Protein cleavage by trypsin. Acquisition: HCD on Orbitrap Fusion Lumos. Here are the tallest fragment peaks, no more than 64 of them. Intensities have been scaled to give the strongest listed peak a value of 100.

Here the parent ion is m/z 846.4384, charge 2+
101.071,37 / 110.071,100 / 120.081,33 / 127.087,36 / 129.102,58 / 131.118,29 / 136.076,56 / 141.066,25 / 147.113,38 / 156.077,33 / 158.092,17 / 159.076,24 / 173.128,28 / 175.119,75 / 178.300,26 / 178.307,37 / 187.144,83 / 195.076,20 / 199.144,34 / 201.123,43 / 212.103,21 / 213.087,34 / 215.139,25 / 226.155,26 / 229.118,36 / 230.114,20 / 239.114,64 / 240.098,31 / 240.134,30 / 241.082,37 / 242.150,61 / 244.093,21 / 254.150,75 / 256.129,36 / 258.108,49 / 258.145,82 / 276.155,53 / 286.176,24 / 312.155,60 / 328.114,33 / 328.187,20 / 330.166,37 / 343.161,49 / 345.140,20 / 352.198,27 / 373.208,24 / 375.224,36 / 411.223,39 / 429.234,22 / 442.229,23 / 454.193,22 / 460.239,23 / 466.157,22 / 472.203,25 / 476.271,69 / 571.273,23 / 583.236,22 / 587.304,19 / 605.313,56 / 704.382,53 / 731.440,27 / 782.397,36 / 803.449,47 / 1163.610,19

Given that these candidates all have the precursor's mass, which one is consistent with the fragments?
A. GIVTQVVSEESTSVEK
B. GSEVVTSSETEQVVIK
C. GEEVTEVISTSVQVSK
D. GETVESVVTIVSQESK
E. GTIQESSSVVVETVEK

Best fit: E
Matching the b and y ions to the spectrum gives 3 for A, 1 for B, 1 for C, 1 for D and 9 for E.

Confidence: 99%
Fragment annotation:
258.15  y2-H2O
254.15  b3-H2O
476.27  y4
312.16  internal VET-H2O
129.10  y1-H2O
605.31  y5
276.16  y2
704.38  y6
803.45  y7
147.11  y1
330.17  internal VET
101.07  imm(Q)
375.22  y3
141.07  b2-H2O
159.08  b2
373.21  internal SSVV
286.18  internal SVV
429.23  internal VVET
328.19  internal VVE
345.14  internal QES
587.30  y5-H2O
1163.61  y11